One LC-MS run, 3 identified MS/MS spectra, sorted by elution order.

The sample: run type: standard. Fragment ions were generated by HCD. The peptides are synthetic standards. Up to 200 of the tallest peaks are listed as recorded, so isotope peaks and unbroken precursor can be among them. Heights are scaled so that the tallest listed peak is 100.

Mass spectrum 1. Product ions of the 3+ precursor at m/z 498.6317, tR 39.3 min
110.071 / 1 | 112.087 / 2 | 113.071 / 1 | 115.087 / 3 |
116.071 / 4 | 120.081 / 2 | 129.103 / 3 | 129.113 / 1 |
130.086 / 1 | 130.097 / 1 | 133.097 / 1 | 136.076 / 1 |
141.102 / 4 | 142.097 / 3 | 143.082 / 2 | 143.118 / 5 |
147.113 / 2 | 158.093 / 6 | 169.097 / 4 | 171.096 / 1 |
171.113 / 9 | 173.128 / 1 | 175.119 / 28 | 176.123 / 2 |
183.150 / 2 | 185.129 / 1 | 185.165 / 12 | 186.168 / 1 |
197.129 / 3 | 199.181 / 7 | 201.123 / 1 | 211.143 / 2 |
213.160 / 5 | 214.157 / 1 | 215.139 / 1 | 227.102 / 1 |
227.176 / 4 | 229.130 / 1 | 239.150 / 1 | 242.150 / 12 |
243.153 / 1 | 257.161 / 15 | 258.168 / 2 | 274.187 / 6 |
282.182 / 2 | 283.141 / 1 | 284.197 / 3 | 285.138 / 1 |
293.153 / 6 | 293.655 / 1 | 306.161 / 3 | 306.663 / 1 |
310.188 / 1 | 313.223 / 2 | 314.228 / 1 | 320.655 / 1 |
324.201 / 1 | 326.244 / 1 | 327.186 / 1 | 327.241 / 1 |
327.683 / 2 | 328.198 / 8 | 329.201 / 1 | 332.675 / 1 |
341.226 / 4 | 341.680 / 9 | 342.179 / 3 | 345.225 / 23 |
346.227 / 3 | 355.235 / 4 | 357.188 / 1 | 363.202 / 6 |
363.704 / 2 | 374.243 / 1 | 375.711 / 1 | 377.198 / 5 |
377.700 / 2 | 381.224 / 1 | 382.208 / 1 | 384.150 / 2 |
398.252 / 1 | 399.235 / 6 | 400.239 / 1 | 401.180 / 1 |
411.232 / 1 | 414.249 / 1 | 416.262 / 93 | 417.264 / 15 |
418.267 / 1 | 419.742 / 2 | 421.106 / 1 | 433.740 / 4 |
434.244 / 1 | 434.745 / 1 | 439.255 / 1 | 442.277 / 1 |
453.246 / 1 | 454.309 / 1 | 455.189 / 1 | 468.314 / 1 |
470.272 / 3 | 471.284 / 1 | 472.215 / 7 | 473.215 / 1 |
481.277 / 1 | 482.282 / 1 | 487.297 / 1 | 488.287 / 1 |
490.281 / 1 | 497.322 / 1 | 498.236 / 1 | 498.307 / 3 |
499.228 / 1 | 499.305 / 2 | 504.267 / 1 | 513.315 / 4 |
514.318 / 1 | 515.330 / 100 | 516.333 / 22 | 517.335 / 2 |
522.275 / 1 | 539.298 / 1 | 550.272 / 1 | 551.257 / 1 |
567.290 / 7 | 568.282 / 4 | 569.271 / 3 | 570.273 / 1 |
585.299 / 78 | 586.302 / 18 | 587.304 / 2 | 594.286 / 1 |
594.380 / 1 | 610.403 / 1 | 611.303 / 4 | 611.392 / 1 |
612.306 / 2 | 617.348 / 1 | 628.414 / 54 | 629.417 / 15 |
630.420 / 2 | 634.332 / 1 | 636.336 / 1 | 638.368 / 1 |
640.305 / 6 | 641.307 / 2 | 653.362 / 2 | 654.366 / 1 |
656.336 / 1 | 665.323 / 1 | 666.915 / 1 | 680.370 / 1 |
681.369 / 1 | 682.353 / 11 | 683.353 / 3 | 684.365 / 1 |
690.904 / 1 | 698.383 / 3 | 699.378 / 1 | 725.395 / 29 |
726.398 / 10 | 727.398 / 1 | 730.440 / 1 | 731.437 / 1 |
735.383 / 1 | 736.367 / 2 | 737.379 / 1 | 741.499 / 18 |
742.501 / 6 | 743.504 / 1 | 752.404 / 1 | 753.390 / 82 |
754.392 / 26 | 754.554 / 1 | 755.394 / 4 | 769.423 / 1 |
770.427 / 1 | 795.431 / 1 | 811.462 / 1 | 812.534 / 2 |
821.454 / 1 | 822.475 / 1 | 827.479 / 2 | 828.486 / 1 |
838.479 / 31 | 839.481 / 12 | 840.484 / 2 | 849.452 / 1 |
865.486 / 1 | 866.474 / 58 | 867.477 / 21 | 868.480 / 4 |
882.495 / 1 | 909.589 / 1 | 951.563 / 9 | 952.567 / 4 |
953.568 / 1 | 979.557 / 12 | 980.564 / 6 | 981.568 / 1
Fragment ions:
  112.087 R-NH3 immonium
  115.087 int(AA-CO)
  129.113 R immonium
  141.102 int(PA-CO)
  143.082 int(AA)
  143.118 int(VA-CO)
  158.093 y1-NH3
  169.097 int(PA)
  171.113 int(VA)
  175.119 y1
  176.123 y1 isotope
  185.129 b2
  185.165 int(LV-CO)
  186.168 int(LV-CO) isotope
  199.181 int(LL-CO)
  213.160 int(LV)
  227.176 int(LL)
  242.150 int(VAA)
  243.153 int(VAA) isotope
  257.161 y2-NH3
  258.168 y5++
  274.187 y2
  282.182 int(PAL)
  284.197 int(LVA)
  293.153 b5++
  293.655 b5++ isotope
  324.201 b3-NH3
  326.244 int(LLV)
  328.198 y3-NH3
  329.201 y3-NH3 isotope
  332.675 b6-H2O++
  341.226 b3
  341.680 b6++
  342.179 b6++ isotope
  345.225 y3
  346.227 y3 isotope
  355.235 int(LVAA)
  357.188 int(ARE)
  377.198 b7++
  377.700 b7++ isotope
  398.252 y4-H2O
  399.235 y4-NH3
  400.239 y4-NH3 isotope
  401.180 int(RED)
  416.262 y4
  417.264 y4 isotope
  418.267 y4 2nd isotope
  433.740 b8++
  434.244 b8++ isotope
  434.745 b8++ 2nd isotope
  442.277 a4
  453.246 b4-NH3
  470.272 b4
  472.215 int(ARED)
  473.215 int(ARED) isotope
  481.277 b9-H2O++
  490.281 b9++
  515.330 y5
  516.333 y5 isotope
  517.335 y5 2nd isotope
  567.290 b5-H2O
  585.299 b5
  586.302 b5 isotope
  587.304 b5 2nd isotope
  611.392 y6-NH3
  628.414 y6
  629.417 y6 isotope
  630.420 y6 2nd isotope
  665.323 b6-NH3
  682.353 b6
  683.353 b6 isotope
  690.904 y13++
  725.395 a7
  726.398 a7 isotope
  727.398 a7 2nd isotope
  735.383 b7-H2O
  736.367 b7-NH3
  741.499 y7
  742.501 y7 isotope
  743.504 y7 2nd isotope
  753.390 b7
  754.392 b7 isotope
  755.394 b7 2nd isotope
  812.534 y8
  838.479 a8
  839.481 a8 isotope
  840.484 a8 2nd isotope
  849.452 b8-NH3
  866.474 b8
  867.477 b8 isotope
  868.480 b8 2nd isotope
  909.589 y9
  951.563 a9
  952.567 a9 isotope
  953.568 a9 2nd isotope
  979.557 b9
  980.564 b9 isotope
  981.568 b9 2nd isotope
Possible identities: {"LAREDPALLVAAVR": "99%"}
Precursor mass error: +0.5 ppm

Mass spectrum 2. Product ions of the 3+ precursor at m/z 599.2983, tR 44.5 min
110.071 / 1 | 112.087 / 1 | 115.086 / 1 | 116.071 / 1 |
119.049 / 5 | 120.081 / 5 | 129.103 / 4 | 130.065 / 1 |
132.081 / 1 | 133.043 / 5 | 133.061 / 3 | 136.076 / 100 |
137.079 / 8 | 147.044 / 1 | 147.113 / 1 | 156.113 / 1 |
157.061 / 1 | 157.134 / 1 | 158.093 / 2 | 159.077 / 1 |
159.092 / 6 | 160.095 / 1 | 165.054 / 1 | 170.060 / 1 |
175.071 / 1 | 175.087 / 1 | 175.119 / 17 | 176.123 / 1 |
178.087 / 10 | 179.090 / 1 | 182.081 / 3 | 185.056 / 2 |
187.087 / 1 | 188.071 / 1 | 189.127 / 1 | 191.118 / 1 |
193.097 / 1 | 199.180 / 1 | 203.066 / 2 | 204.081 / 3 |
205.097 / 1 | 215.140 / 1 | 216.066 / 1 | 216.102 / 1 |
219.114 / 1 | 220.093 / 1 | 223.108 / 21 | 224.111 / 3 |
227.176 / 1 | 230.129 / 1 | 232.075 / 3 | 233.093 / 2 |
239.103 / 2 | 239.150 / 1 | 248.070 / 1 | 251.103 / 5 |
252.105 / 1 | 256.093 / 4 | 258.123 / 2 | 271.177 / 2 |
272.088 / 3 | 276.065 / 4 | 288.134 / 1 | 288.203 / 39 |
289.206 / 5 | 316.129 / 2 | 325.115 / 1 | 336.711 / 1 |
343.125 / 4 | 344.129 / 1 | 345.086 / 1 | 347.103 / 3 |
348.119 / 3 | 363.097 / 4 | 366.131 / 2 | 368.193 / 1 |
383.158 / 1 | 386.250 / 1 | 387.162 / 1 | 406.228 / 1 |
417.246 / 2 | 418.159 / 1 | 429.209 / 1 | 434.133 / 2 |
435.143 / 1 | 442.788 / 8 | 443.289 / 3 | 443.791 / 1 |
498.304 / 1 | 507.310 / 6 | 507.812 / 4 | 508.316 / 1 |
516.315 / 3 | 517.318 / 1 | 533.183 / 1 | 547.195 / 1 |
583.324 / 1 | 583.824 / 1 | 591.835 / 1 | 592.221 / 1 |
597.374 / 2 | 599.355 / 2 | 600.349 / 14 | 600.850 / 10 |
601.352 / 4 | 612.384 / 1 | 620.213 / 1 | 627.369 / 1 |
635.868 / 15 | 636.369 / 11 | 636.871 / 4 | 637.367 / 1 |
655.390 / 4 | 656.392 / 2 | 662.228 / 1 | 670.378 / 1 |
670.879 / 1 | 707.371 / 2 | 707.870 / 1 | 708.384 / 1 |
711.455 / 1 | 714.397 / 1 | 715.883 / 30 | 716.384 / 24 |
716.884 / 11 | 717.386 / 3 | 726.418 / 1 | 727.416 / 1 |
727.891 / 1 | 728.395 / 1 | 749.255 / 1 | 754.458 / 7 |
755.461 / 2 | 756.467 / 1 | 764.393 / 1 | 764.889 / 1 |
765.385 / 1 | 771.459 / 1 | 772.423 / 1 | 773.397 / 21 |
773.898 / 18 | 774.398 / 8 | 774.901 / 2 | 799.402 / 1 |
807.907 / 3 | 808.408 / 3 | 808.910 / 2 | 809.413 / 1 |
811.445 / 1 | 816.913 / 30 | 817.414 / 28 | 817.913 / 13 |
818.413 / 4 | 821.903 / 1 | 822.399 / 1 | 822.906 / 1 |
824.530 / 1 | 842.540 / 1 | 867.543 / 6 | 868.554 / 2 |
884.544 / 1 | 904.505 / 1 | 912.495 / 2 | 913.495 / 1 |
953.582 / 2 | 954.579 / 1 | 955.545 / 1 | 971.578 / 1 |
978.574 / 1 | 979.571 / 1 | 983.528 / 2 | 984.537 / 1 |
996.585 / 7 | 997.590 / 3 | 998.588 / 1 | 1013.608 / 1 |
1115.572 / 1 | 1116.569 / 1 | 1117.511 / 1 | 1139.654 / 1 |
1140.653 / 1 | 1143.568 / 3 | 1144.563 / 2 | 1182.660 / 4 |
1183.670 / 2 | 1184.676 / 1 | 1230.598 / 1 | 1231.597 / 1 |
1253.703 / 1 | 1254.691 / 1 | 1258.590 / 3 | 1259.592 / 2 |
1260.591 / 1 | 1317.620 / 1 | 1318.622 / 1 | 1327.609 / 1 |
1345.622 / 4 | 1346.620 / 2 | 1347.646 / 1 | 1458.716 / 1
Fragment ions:
  112.087 R-NH3 immonium
  133.043 C(cam) immonium
  136.076 Y immonium
  137.079 Y immonium isotope
  158.093 y1-NH3
  159.092 W immonium
  160.095 W immonium isotope
  175.071 int(SD-CO)
  175.119 y1
  176.123 y1 isotope
  185.056 int(SD-H2O)
  203.066 int(SD)
  204.081 int(C(cam)A-CO)
  223.108 a2
  224.111 a2 isotope
  230.129 int(AW-CO)
  232.075 int(C(cam)A)
  233.093 b2-H2O
  248.070 int(DC(cam)-CO)
  251.103 b2
  252.105 b2 isotope
  258.123 int(AW)
  271.177 y2-NH3
  276.065 int(DC(cam))
  288.134 int(WE-CO)
  288.203 y2
  289.206 y2 isotope
  316.129 int(WE)
  336.711 y5++
  345.086 int(SDC(cam)-H2O)
  347.103 int(DC(cam)A)
  348.119 b3-H2O
  363.097 int(SDC(cam))
  366.131 b3
  386.250 y6++
  417.246 y3
  434.133 int(SDC(cam)A)
  442.788 y7++
  443.289 y7++ isotope
  443.791 y7++ 2nd isotope
  498.304 y4-H2O
  507.310 y8++
  507.812 y8++ isotope
  508.316 y8++ 2nd isotope
  516.315 y4
  517.318 y4 isotope
  533.183 int(DC(cam)AW)
  547.195 int(C(cam)AWE)
  591.835 y9-NH3++
  635.868 y10++
  636.369 y10++ isotope
  636.871 y10++ 2nd isotope
  637.367 y10++ 3rd isotope
  655.390 y5-NH3
  656.392 y5-NH3 isotope
  707.371 y11-NH3++
  707.870 y11-NH3++ isotope
  715.883 y11++
  716.384 y11++ isotope
  716.884 y11++ 2nd isotope
  717.386 y11++ 3rd isotope
  754.458 y6-NH3
  755.461 y6-NH3 isotope
  756.467 y6-NH3 2nd isotope
  764.393 y12-H2O++
  764.889 y12-NH3++
  765.385 y12-NH3++ isotope
  773.397 y12++
  773.898 y12++ isotope
  774.398 y12++ 2nd isotope
  774.901 y12++ 3rd isotope
  807.907 y13-H2O++
  808.408 y13-H2O++ isotope
  808.910 y13-H2O++ 2nd isotope
  809.413 y13-H2O++ 3rd isotope
  816.913 y13++
  817.414 y13++ isotope
  817.913 y13++ 2nd isotope
  818.413 y13++ 3rd isotope
  867.543 y7-NH3
  996.585 y8-NH3
  997.590 y8-NH3 isotope
  998.588 y8-NH3 2nd isotope
  1013.608 y8
  1182.660 y9-NH3
  1183.670 y9-NH3 isotope
  1184.676 y9-NH3 2nd isotope
  1253.703 y10-NH3
Possible identities: {"YSDC(cam)AWEIVRVEIR": "99%"}
Precursor mass error: +0.4 ppm

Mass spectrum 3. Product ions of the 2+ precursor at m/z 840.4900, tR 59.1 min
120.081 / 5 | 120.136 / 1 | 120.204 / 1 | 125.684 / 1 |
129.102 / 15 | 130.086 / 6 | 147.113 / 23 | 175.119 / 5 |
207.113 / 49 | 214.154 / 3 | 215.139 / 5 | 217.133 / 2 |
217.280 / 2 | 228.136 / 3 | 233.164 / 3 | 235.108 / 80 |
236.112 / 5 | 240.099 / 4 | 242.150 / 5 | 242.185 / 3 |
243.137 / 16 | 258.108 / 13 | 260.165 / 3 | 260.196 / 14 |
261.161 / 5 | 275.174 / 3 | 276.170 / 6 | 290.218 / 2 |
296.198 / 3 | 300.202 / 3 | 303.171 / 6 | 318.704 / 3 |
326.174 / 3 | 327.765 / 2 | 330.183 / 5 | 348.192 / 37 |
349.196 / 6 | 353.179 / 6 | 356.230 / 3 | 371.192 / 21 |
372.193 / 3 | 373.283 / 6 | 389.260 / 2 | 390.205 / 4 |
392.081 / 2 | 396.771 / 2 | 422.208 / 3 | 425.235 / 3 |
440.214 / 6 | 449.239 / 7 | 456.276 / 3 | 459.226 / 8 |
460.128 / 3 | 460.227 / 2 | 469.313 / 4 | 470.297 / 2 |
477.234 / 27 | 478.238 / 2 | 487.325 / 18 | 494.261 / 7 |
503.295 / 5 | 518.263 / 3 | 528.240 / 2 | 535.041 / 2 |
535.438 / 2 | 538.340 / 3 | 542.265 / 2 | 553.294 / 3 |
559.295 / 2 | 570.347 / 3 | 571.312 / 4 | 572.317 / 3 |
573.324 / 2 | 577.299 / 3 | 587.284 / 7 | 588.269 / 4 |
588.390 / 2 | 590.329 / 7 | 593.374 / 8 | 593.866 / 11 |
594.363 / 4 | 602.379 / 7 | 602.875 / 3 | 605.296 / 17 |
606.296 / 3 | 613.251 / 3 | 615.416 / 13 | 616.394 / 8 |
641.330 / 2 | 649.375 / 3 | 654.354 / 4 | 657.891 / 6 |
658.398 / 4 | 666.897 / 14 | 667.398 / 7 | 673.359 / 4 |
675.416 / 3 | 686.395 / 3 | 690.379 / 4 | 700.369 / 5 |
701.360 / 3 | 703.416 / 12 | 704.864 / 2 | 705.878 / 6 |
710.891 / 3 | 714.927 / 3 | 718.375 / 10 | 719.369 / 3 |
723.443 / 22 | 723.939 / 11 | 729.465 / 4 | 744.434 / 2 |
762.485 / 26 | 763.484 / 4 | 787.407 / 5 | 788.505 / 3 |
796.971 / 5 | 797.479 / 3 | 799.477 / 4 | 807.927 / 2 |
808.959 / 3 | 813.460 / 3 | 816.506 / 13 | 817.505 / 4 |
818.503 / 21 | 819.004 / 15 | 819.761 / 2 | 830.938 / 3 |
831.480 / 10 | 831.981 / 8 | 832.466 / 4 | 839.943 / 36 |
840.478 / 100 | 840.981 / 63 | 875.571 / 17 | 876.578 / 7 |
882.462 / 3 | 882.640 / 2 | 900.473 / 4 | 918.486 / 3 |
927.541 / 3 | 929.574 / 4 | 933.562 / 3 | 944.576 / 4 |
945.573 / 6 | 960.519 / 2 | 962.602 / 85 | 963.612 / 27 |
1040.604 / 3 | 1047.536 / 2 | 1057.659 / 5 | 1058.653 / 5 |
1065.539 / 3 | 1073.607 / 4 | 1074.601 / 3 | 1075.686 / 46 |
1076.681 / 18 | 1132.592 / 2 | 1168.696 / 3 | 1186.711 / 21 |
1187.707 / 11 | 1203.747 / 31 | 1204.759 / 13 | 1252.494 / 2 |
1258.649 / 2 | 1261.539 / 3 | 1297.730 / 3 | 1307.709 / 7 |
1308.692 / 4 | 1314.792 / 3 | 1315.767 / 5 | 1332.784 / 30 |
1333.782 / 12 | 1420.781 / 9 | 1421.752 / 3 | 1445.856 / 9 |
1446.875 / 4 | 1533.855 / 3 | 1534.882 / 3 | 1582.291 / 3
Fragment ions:
  120.081 F immonium
  129.102 y1-H2O
  130.086 y1-NH3
  147.113 y1
  207.113 a2
  214.154 int(QI-CO)
  228.136 int(NL)
  233.164 int(FL-CO)
  235.108 b2
  236.112 b2 isotope
  240.099 int(EQ-H2O)
  242.150 int(QI)
  242.185 y2-H2O
  258.108 int(EQ)
  260.196 y2
  261.161 int(FL)
  276.170 int(FK)
  330.183 b3-H2O
  348.192 b3
  349.196 b3 isotope
  353.179 int(LEQ-H2O)
  356.230 int(KNL)
  371.192 int(LEQ)
  372.193 int(LEQ) isotope
  373.283 y3
  449.239 a4
  459.226 b4-H2O
  460.227 b4-H2O isotope
  469.313 y4-H2O
  470.297 y4-NH3
  477.234 b4
  478.238 b4 isotope
  487.325 y4
  503.295 int(LFKN)
  518.263 int(FLEQ)
  538.340 y9++
  577.299 a5
  587.284 b5-H2O
  588.269 b5-NH3
  593.374 y10-H2O++
  593.866 y10-NH3++
  594.363 y10-NH3++ isotope
  602.379 y10++
  602.875 y10++ isotope
  605.296 b5
  606.296 b5 isotope
  615.416 y5
  654.354 b11++
  657.891 y11-H2O++
  658.398 y11-H2O++ isotope
  666.897 y11++
  667.398 y11++ isotope
  690.379 a6
  700.369 b6-H2O
  701.360 b6-NH3
  710.891 b12++
  714.927 y12-NH3++
  718.375 b6
  723.443 y12++
  723.939 y12++ isotope
  762.485 y6
  763.484 y6 isotope
  787.407 b7-H2O
  796.971 y13++
  797.479 y13++ isotope
  831.480 parent-H2O++
  831.981 parent-H2O++ isotope
  875.571 y7
  876.578 y7 isotope
  900.473 b8-H2O
  918.486 b8
  944.576 y8-H2O
  945.573 y8-NH3
  962.602 y8
  963.612 y8 isotope
  1047.536 b9-H2O
  1057.659 y9-H2O
  1075.686 y9
  1076.681 y9 isotope
  1186.711 y10-NH3
  1187.707 y10-NH3 isotope
  1203.747 y10
  1204.759 y10 isotope
  1307.709 b11
  1314.792 y11-H2O
  1315.767 y11-NH3
  1332.784 y11
  1333.782 y11 isotope
  1420.781 b12
  1445.856 y12
  1533.855 b13
Possible identities: {"SFLEQISLFKNLLK": "99%"}
Precursor mass error: -0.2 ppm